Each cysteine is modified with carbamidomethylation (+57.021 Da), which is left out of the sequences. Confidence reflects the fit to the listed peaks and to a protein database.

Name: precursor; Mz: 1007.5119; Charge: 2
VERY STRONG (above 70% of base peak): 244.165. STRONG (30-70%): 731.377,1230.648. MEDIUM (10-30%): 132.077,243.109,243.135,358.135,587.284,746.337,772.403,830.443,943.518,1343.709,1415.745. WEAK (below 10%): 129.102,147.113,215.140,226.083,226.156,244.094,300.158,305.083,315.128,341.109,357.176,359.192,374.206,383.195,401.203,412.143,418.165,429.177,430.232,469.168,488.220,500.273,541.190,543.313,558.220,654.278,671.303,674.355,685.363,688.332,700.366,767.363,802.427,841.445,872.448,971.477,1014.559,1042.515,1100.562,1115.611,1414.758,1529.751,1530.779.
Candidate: no confident match
Precursor neutral mass: 2013.009 Da

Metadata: The peptides come from proteins digested with trypsin. MS instrument: Q Exactive.